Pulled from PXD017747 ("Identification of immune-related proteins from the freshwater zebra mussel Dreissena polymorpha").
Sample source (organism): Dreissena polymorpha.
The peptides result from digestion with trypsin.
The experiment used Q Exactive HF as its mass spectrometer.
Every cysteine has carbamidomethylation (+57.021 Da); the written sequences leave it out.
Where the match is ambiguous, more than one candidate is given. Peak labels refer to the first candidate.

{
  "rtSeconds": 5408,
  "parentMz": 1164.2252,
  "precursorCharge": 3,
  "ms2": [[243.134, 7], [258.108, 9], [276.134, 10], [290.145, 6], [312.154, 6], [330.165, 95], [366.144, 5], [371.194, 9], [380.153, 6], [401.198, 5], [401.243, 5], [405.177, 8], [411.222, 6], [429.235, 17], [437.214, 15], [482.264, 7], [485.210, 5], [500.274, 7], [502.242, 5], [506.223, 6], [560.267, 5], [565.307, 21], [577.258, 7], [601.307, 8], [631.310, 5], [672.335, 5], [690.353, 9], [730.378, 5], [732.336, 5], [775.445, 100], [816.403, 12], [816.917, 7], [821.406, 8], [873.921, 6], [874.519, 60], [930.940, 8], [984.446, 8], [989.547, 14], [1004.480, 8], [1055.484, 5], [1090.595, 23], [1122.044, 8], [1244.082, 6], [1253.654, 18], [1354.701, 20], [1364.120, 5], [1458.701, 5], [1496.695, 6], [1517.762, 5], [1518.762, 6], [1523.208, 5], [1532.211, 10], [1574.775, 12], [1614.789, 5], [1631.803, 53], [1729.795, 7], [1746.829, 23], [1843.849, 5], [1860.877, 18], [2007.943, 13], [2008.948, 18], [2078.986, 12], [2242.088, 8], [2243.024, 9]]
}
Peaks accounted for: y2 (290.145) | y3 (437.214) | y4 (565.307) | y6 (775.445) | y7 (874.519) | y8 (989.547) | y9 (1090.595) | y10 (1253.654) | y11 (1354.701) | y12 (1517.762) | y13 (1574.775) | y14 (1631.803) | y14++ (816.403) | y15 (1746.829) | y15++ (873.921) | y16 (1860.877) | y16++ (930.940) | y17 (2007.943) | y17++ (1004.480) | y18 (2078.986) | b3 (330.165) | b4 (429.235) | b5 (500.274) | y14-NH3 (1614.789) | y15-NH3 (1729.795) | y16-NH3 (1843.849) | y26-NH3++ (1523.208) | b3-H2O (312.154) | b4-H2O (411.222) | b5-H2O (482.264) | b7-H2O (730.378) | internal EL (243.134) | internal QE (258.108) | internal FQ (276.134) | internal QEL (371.194) | internal FQE (405.177) | internal TFQE (506.223) | y12 13C (1518.762) | y17 13C (2008.948)
Best hit: SELVATFQELMYAFNN(deam)GGYTYTDVPIKFDR
Confidence in the match: near certain
Formula: C160H232N36O50S
Theoretical neutral mass: 3489.6439 Da
Intensity explained: 81%
Bond coverage: 19 of 29
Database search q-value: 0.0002
Organism: Dreissena polymorpha
Measured neutral mass: 3489.654 Da